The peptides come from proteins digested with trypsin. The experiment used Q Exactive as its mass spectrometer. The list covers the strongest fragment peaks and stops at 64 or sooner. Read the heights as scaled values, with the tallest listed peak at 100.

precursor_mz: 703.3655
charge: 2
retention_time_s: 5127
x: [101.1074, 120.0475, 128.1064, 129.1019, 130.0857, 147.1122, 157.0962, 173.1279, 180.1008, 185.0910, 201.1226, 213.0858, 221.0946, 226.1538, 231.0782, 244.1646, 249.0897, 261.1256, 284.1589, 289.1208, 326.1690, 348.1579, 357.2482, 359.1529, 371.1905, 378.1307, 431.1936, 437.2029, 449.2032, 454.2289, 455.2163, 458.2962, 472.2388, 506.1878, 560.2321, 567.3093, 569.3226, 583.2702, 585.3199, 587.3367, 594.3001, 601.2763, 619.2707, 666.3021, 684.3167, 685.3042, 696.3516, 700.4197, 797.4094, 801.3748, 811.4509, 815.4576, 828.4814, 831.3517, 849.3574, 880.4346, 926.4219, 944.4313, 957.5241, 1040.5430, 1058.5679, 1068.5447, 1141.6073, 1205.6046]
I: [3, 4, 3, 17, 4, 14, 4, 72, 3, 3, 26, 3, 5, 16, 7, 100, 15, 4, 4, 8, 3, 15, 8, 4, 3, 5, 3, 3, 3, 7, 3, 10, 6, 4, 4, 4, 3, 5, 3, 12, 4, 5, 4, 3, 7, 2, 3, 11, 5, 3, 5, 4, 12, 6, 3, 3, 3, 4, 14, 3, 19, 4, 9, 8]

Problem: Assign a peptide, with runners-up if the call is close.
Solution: SIM[Oxidation]TEQLETIPK
Probability: 99%

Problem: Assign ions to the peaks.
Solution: 244.1646 -> y2; 173.1279 -> a2; 201.1226 -> b2; 1058.5679 -> y9; 129.1019 -> y1-H2O; 226.1538 -> y2-H2O; 249.0897 -> internal M[Oxidation]T; 348.1579 -> b3; 147.1122 -> y1; 957.5241 -> y8; 828.4814 -> y7; 587.3367 -> y5; 700.4197 -> y6; 458.2962 -> y4; 1141.6073 -> y10-CH4SO; 1205.6046 -> y10; 357.2482 -> y3; 231.0782 -> internal M[Oxidation]T-H2O; 472.2388 -> internal TEQL; 221.0946 -> internal M[Oxidation]T-CO; 811.4509 -> y7-NH3; 378.1307 -> internal M[Oxidation]TE; 506.1878 -> internal M[Oxidation]TEQ; 560.2321 -> b5-H2O; 130.0857 -> y1-NH3; 594.3001 -> y10-H2O++; 359.1529 -> internal TEQ; 284.1589 -> b3-CH4SO; 261.1256 -> internal IM[Oxidation]; 431.1936 -> b4-H2O; 371.1905 -> internal EQL; 569.3226 -> y5-H2O; 101.1074 -> immonium K; 801.3748 -> b7-H2O; 449.2032 -> b4

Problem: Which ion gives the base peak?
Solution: m/z 244.1646 is labelled y2, which refers to the last 2 residues (PK), charge 1+.

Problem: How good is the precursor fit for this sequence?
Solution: The calculated value is m/z 703.3658, and the resulting error is -0.4 ppm.

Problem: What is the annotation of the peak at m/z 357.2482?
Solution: Peak m/z 357.2482 -> y3: the last 3 residues (IPK), charge 1+.

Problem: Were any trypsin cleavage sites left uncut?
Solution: No missed sites.